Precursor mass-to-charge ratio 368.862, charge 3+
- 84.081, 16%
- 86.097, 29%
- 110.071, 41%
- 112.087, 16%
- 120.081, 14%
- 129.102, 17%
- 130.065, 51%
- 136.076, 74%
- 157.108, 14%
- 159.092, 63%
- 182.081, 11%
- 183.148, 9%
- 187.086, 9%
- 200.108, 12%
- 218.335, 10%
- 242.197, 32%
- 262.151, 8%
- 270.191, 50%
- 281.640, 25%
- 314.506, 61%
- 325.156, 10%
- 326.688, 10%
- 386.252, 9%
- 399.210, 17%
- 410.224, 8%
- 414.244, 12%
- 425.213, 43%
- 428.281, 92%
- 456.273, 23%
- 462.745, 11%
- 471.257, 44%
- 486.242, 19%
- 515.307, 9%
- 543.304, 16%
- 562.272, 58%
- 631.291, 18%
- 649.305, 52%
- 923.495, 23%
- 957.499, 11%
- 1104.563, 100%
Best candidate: RLWSHRSY (secure)
Mods: none
Matched intensity: 69%
Backbone bonds with an ion: 5 of 7
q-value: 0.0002
Order taken from the database: R1-L2, R6-S7
Fragment annotation: y1 +Y 182.081 | y3 +RS 425.213 | y4 +H 562.272 | y4^2+ 281.640 | y5 +S 649.305 | y5^2+ 325.156 | b2 +RL 270.191 | b3 +W 456.273 | b4 +S 543.304 | b7 +HRS 923.495 | y5-18 631.291 | b6-17^2+ 410.224 | a2 242.197 | a3 428.281 | a4 515.307 | p 1104.563 | L/I immonium 86.097 | H immonium 110.071 | R-17 immonium 112.087 | Y immonium 136.076 | W immonium 159.092

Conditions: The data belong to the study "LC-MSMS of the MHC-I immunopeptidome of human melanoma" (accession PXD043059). Sample from Homo sapiens. Sample details: extract: MHC class I immunoprecipitated peptides. Was there a digestion step? No, the peptides were measured without protease treatment. Instrument of acquisition: orbitrap.